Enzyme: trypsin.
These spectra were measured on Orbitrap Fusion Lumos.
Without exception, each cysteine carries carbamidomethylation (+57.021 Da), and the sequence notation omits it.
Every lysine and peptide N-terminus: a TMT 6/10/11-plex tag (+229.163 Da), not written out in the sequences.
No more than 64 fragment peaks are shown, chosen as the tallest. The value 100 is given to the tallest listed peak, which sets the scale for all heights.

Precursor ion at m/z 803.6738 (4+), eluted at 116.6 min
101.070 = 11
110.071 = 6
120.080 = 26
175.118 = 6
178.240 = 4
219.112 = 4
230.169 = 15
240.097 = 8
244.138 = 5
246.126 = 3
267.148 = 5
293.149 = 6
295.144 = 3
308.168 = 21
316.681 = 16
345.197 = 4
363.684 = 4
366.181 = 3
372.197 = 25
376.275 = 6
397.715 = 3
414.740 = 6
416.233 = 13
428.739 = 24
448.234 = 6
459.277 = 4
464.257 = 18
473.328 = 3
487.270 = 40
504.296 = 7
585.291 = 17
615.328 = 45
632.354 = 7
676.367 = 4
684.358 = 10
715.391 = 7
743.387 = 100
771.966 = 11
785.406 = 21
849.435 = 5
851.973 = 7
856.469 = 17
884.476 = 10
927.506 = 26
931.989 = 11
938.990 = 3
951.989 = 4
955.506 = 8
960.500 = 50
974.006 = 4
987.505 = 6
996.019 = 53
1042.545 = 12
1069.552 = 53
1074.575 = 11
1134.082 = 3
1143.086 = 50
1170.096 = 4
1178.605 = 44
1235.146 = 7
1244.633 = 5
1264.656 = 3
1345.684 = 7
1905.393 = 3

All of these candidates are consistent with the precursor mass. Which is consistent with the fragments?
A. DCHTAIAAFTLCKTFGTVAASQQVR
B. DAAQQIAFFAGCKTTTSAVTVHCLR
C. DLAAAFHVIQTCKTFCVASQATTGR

The answer is B.

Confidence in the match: confident, 99%
Ion assignments: {"y1": 175.118, "y3": 448.234, "y4": 585.291, "y4²⁺": 293.149, "y5": 684.358, "y6": 785.406, "y7": 884.476, "y8": 955.506, "y9": 1042.545, "y11": 1244.633, "y12": 1345.684, "y13²⁺": 851.973, "y14²⁺": 931.989, "y15²⁺": 960.500, "y16²⁺": 996.019, "y17²⁺": 1069.552, "y18²⁺": 1143.086, "y19²⁺": 1178.605, "y20²⁺": 1235.146, "b1": 345.197, "b2": 416.233, "b3": 487.270, "b4": 615.328, "b5": 743.387, "b6": 856.469, "b7": 927.506, "b8": 1074.575, "b20²⁺": 1264.656, "y15-NH3²⁺": 951.989, "y16-NH3²⁺": 987.505, "y18-H2O²⁺": 1134.082, "y19-NH3²⁺": 1170.096, "a3": 459.277, "a5": 715.391, "int AF": 219.112, "int FF-CO": 267.148, "int FF": 295.144, "int AFF": 366.181, "int GCKT": 676.367, "imm(Q)": 101.070, "imm(H)": 110.071, "imm(F)": 120.080, "whole tag": 230.169}